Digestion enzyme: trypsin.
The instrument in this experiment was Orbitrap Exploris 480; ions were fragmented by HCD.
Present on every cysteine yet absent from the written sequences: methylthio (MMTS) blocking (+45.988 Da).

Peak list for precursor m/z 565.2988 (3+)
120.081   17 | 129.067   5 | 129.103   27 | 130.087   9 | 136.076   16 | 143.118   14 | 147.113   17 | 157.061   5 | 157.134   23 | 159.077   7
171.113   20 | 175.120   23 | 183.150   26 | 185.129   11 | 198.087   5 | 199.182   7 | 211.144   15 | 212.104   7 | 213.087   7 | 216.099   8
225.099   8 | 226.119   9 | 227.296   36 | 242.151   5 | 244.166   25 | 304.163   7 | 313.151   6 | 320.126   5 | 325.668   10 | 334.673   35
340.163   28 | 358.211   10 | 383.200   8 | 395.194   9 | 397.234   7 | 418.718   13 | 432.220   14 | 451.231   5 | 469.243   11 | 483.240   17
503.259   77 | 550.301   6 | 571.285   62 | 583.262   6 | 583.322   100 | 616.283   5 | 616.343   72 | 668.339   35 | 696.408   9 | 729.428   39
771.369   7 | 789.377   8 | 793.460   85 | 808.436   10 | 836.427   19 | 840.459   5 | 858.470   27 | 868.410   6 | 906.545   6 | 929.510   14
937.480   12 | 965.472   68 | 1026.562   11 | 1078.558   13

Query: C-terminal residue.
Arginine, i.e. R.

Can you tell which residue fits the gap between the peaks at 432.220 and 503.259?
The residue mass of alanine (A) is 71.037, which matches the gap of 71.039.

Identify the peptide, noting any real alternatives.
VRGEEPPAELLAQER
Estimated confidence: secure, 99%

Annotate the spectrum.
157.134 LA-CO internal; 175.120 y1; 185.129 LA internal; 304.163 y2; 325.668 b6-H2O^2+; 334.673 b6^2+; 383.200 b7^2+; 395.194 EPPA internal; 418.718 b8^2+; 432.220 y3; 483.240 b9^2+; 503.259 y4; 571.285 b5; 616.343 y5; 668.339 b6; 729.428 y6; 808.436 a8; 836.427 b8; 840.459 y7-H2O; 858.470 y7; 929.510 y8; 937.480 a9; 965.472 b9; 1026.562 y9; 1078.558 b10

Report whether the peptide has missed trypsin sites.
Number missed: 1, directly after R2.

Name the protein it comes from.
Splicing factor Cactin (CTN, F4I2J8), residues 357 to 371 (not unique: other genes encoding it, 2).